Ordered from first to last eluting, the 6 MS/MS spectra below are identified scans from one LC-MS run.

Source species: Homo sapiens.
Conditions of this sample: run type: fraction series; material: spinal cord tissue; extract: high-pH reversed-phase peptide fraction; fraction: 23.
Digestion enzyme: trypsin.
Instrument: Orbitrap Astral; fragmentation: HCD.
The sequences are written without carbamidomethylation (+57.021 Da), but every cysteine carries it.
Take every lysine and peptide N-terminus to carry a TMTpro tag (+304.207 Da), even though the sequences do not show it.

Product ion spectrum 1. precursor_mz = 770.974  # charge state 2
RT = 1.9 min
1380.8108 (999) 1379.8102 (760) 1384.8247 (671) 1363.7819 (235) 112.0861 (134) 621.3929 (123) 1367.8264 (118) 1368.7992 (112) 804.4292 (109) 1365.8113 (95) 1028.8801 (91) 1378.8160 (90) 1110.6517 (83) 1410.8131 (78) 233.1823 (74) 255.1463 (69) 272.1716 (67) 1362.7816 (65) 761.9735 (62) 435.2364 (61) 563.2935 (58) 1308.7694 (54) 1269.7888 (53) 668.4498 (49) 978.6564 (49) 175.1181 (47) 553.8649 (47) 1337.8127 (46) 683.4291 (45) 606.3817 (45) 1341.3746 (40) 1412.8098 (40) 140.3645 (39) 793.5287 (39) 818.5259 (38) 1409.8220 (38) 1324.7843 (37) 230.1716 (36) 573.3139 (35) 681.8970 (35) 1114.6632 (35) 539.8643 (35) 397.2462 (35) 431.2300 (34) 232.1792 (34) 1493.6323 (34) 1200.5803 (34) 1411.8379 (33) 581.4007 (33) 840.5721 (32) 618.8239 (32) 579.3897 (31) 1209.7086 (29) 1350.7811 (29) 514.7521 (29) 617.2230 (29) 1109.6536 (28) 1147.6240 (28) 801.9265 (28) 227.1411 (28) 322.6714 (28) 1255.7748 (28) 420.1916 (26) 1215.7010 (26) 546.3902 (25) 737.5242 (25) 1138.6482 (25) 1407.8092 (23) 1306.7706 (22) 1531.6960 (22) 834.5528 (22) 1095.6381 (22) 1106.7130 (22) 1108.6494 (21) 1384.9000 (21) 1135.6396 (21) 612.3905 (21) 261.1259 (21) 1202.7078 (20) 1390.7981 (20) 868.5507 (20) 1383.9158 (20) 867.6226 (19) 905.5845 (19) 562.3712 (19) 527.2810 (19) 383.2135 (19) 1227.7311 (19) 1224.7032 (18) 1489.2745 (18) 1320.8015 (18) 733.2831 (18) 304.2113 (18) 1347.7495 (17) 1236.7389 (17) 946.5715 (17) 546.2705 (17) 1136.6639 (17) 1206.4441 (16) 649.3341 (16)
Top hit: KLQQYPR (confidence 0.90)
Taxon: Homo sapiens | Measured neutral mass: 1539.933 Da
Peak assignments: 175.1181 -> y1, 272.1716 -> y2, 435.2364 -> y3, 563.2935 -> y4, 804.4292 -> y6, 737.5242 -> b1, 978.6564 -> b3, 1106.7130 -> b4, 553.8649 -> b4++, 1269.7888 -> b5, 255.1463 -> y2-NH3, 546.2705 -> y4-NH3, 761.9735 -> p-H2O++, 112.0861 -> imm R-NH3

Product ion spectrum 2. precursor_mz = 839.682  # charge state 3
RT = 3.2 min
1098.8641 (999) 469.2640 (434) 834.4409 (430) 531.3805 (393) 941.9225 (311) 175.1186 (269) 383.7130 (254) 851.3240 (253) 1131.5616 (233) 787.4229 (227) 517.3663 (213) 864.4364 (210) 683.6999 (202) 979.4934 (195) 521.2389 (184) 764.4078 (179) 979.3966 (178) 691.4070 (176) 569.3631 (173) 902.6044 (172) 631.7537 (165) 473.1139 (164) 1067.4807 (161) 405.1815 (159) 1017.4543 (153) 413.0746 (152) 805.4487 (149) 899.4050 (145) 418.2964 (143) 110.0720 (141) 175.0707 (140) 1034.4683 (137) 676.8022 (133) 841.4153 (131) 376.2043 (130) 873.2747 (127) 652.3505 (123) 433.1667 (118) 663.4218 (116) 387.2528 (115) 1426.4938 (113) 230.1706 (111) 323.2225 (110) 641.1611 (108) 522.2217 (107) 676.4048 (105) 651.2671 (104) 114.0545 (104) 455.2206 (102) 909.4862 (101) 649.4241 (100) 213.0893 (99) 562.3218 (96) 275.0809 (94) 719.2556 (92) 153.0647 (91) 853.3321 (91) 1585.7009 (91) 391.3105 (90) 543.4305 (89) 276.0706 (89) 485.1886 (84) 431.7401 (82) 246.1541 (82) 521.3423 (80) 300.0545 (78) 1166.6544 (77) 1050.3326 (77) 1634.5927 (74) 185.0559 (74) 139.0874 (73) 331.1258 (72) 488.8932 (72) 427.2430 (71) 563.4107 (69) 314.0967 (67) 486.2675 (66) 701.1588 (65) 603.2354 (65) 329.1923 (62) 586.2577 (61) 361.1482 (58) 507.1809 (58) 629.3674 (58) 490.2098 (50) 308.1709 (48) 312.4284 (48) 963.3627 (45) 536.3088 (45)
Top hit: LLCNGDNDCGDQSDEANCR (confidence 0.90)
Taxon: Homo sapiens | Measured neutral mass: 2516.024 Da
Peak assignments: 175.1186 -> y1, 851.3240 -> y7, 979.3966 -> y8, 1426.4938 -> y12, 418.2964 -> b1, 531.3805 -> b2, 691.4070 -> b3, 805.4487 -> b4, 663.4218 -> a3

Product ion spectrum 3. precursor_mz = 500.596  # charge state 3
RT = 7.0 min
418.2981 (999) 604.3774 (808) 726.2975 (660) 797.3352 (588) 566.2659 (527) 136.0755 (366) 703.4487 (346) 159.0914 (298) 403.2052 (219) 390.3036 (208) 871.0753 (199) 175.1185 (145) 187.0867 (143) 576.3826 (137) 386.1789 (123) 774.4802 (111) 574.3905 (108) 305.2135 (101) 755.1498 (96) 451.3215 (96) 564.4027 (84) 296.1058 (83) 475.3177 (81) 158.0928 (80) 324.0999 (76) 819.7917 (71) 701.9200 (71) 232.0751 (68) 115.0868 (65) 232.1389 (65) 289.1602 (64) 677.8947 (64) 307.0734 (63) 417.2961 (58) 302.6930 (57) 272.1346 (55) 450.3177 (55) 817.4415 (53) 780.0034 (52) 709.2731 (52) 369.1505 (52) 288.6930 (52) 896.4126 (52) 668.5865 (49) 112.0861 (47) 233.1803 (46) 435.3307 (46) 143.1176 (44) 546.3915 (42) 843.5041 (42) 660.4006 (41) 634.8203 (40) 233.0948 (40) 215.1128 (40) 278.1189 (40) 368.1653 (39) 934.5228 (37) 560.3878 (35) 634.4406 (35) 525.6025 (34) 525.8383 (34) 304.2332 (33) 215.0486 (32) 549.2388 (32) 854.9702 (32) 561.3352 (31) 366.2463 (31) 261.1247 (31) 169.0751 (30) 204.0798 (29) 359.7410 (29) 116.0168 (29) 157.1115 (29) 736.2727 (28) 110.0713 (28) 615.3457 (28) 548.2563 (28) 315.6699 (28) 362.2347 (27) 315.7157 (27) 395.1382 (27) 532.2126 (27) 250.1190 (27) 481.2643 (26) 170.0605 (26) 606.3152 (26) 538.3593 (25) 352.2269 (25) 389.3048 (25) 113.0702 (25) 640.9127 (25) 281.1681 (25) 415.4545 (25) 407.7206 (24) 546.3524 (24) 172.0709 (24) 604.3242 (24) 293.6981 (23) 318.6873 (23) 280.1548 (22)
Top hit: LWVACYNGGR (confidence 0.99)
Taxon: Homo sapiens | Measured neutral mass: 1498.766 Da
Peak assignments: 175.1185 -> y1, 232.1389 -> y2, 289.1602 -> y3, 403.2052 -> y4, 566.2659 -> y5, 726.2975 -> y6, 797.3352 -> y7, 896.4126 -> y8, 418.2981 -> b1, 604.3774 -> b2, 703.4487 -> b3, 774.4802 -> b4, 934.5228 -> b5, 158.0928 -> y1-NH3, 215.1128 -> y2-NH3, 272.1346 -> y3-NH3, 386.1789 -> y4-NH3, 549.2388 -> y5-NH3, 709.2731 -> y6-NH3, 390.3036 -> a1, 576.3826 -> a2, 172.0709 -> NG internal, 204.0798 -> AC-CO internal, 232.0751 -> AC internal, 296.1058 -> CY-CO internal, 324.0999 -> CY internal, 395.1382 -> ACY internal, 112.0861 -> imm R-NH3, 136.0755 -> imm Y, 159.0914 -> imm W, 305.2135 -> intact tag

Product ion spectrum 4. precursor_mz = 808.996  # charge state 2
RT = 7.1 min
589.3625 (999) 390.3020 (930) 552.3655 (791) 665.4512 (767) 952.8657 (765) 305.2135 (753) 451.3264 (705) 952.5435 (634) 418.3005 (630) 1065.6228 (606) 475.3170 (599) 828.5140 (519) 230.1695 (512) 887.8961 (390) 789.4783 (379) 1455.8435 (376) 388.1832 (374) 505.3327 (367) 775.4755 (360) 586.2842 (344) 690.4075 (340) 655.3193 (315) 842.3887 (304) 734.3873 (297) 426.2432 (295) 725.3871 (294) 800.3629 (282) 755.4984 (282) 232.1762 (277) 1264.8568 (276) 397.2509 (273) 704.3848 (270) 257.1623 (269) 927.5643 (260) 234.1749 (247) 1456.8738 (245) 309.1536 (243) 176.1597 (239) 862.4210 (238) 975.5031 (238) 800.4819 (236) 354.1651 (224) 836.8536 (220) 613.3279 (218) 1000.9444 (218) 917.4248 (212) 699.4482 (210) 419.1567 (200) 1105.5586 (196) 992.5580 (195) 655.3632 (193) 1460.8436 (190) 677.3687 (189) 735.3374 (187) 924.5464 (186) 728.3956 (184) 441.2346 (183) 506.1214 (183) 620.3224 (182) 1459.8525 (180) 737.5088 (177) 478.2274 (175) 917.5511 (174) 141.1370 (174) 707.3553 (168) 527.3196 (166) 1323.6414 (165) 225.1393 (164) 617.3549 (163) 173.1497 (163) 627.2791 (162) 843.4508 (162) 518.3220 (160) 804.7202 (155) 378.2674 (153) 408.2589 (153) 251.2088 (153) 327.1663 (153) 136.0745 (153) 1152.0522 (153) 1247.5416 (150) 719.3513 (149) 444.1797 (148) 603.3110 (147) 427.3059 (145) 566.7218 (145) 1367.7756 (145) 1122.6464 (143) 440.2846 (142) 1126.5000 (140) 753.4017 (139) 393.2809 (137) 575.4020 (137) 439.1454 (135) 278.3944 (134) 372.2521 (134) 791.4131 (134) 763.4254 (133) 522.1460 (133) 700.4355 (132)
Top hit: IGNTVYITK (confidence 0.99)
Taxon: Homo sapiens | Measured neutral mass: 1615.977 Da
Peak assignments: 451.3264 -> y1, 552.3655 -> y2, 665.4512 -> y3, 828.5140 -> y4, 418.3005 -> b1, 475.3170 -> b2, 589.3625 -> b3, 690.4075 -> b4, 789.4783 -> b5, 952.5435 -> b6, 1065.6228 -> b7, 390.3020 -> a1, 924.5464 -> a6, 800.4819 -> p-NH3++, 478.2274 -> NTVY internal, 136.0745 -> imm Y, 305.2135 -> intact tag

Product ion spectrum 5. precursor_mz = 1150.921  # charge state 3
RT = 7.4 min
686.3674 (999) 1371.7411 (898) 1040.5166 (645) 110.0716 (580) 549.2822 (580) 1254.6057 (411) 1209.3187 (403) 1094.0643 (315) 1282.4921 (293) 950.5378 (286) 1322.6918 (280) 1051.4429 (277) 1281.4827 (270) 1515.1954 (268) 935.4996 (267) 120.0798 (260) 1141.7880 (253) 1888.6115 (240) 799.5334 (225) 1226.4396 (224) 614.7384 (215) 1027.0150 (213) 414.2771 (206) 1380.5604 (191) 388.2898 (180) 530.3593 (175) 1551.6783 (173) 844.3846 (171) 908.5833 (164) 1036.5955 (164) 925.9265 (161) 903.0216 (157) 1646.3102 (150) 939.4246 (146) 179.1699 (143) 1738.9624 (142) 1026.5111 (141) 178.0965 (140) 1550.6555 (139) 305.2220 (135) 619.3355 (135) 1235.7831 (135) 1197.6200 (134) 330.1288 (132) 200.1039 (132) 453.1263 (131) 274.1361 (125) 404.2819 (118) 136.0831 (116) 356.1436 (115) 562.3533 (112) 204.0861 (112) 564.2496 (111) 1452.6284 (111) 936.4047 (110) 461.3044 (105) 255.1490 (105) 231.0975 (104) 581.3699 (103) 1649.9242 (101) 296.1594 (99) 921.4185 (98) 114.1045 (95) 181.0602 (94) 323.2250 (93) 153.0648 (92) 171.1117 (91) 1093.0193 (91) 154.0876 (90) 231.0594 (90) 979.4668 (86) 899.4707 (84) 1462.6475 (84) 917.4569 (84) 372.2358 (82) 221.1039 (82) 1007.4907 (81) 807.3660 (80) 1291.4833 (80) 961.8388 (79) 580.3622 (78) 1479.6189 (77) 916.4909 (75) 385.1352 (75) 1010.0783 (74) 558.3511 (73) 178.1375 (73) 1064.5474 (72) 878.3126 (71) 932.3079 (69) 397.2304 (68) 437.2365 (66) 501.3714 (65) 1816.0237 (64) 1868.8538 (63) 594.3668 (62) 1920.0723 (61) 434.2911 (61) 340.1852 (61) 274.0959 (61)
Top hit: EDEEEDDDVVAPKPPIEPEEEK (confidence 0.99)
Taxon: Homo sapiens | Measured neutral mass: 3449.741 Da
Peak assignments: 580.3622 -> y2, 935.4996 -> y5, 1064.5474 -> y6, 1371.7411 -> y9, 686.3674 -> y9++, 1322.6918 -> y18++, 549.2822 -> b2, 807.3660 -> b4, 936.4047 -> b5, 1051.4429 -> b6, 1281.4827 -> b8, 1380.5604 -> b9, 1479.6189 -> b10, 1550.6555 -> b11, 1040.5166 -> b13++, 434.2911 -> y1-NH3, 562.3533 -> y2-H2O, 330.1288 -> DDV internal, 340.1852 -> PIE internal, 356.1436 -> EPE internal, 437.2365 -> PPIE internal, 1282.4921 -> b8 13C

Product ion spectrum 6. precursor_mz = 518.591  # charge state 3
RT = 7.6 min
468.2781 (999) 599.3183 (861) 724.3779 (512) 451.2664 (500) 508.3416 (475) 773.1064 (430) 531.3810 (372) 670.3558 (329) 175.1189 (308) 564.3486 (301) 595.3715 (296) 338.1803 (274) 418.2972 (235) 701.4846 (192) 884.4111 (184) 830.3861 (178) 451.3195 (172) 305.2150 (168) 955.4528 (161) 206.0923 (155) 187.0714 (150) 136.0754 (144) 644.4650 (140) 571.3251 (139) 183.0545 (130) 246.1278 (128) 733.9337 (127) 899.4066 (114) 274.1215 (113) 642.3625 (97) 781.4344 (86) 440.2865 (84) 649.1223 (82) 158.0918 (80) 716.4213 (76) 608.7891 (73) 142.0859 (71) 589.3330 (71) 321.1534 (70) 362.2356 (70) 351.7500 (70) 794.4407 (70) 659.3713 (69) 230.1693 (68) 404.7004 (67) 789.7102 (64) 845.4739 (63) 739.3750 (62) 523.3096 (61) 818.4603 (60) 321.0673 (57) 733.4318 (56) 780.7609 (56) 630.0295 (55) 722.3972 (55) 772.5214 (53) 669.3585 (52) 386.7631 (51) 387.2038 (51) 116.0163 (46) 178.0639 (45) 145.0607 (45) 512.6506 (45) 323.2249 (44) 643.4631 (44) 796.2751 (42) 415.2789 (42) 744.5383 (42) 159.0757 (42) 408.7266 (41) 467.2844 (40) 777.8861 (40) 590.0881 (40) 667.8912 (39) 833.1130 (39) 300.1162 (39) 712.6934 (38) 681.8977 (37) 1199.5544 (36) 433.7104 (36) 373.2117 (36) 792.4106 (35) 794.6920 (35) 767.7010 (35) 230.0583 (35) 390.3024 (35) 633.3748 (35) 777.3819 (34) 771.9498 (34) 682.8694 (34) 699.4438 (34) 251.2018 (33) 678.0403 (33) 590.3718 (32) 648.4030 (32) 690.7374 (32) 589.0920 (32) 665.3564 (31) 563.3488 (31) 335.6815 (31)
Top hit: YMACCLLYR (confidence 0.99)
Measured neutral mass: 1552.751 Da
Peak assignments: 175.1189 -> y1, 338.1803 -> y2, 451.2664 -> y3, 564.3486 -> y4, 724.3779 -> y5, 884.4111 -> y6, 955.4528 -> y7, 468.2781 -> b1, 599.3183 -> b2, 670.3558 -> b3, 830.3861 -> b4, 158.0918 -> y1-NH3, 321.1534 -> y2-NH3, 440.2865 -> a1, 571.3251 -> a2, 642.3625 -> a3, 777.3819 -> p++, 246.1278 -> CL-CO internal, 274.1215 -> CL internal, 321.0673 -> CC internal, 387.2038 -> CLL internal, 136.0754 -> imm Y, 305.2150 -> intact tag, 777.8861 -> p++ 13C